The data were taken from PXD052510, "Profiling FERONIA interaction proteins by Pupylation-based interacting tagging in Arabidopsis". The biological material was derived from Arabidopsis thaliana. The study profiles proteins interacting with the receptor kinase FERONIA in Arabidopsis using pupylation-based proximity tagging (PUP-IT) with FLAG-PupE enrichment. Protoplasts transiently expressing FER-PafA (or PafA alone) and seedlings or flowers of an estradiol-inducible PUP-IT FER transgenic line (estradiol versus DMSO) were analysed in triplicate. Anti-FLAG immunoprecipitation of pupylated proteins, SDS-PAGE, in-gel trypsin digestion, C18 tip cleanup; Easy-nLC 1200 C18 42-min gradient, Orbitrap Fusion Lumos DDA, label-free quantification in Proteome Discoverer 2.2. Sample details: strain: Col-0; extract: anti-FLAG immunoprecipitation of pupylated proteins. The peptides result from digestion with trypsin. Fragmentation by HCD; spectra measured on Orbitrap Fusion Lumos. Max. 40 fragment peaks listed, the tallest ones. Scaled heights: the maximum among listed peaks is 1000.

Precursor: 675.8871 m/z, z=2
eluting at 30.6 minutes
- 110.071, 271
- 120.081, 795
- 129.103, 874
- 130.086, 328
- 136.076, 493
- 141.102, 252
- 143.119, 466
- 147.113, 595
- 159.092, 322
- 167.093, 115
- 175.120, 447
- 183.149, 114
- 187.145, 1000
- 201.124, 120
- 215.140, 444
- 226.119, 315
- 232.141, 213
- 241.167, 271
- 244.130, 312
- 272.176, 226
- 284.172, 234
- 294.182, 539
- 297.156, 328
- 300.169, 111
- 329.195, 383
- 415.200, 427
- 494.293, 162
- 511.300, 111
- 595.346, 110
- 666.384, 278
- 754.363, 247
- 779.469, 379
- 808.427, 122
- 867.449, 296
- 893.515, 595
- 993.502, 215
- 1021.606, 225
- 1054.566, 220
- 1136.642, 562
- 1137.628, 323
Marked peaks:
- 147.113: y1
- 294.182: y2
- 494.293: y4
- 595.346: y5
- 666.384: y6
- 779.469: y7
- 893.515: y8
- 1021.606: y9
- 1136.642: y10
- 215.140: b2
- 129.103: y1-H2O
- 130.086: y1-NH3
- 187.145: a2
- 201.124: int. SL
- 244.130: int. DK
- 120.081: Imm-F
Best hit: TLDKNLATSLFK
Est. probability: 0.99
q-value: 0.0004 | Residues the ladder does not order: T1-L2, S9-L10